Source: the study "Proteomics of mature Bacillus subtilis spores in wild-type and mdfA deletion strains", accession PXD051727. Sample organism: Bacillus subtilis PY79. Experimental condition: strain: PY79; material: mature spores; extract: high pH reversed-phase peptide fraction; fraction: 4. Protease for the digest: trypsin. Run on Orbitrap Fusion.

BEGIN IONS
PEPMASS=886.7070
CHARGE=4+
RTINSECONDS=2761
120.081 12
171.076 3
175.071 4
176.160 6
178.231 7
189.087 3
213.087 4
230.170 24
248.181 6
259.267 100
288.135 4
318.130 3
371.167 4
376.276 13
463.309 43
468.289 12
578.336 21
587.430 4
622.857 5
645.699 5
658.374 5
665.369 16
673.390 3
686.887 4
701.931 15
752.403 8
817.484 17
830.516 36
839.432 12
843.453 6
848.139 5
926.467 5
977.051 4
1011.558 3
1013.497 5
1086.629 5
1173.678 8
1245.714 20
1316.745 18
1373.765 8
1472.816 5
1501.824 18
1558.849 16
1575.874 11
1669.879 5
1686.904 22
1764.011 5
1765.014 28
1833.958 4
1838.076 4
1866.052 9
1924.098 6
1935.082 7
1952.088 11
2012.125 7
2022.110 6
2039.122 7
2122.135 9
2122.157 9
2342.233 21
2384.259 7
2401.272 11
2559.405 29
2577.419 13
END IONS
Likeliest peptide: [TMT6plex]-DK[TMT6plex]DLK[TMT6plex]DTFNTSSTSNSTSSSSSN[Deamidated]SK[TMT6plex] at M+1
Confidence: 65%
Next best: [TMT6plex]-DK[TMT6plex]DLK[TMT6plex]DTFNTSSTSN[Deamidated]STSSSSSN[Deamidated]SK[TMT6plex] (20%)
Protein: Foldase protein PrsA (prsA, P24327); Observed mass: 3542.799 Da (M+1 peak)
Annotated peaks under the best match: {"y2": 463.309, "b9": 1765.014, "whole tag": 230.170, "y3": 578.336, "b15": 2342.233, "b3": 817.484, "y4": 665.369, "b6^2": 701.931, "y1": 376.276, "immonium F": 120.081, "y6": 839.432, "b6^3": 468.289, "b10": 1866.052, "y5": 752.403, "b11-18": 1935.082, "b12-18": 2022.110, "y7": 926.467, "y8": 1013.497, "a10": 1838.076, "b11^2": 977.051, "b12-18^2": 1011.558}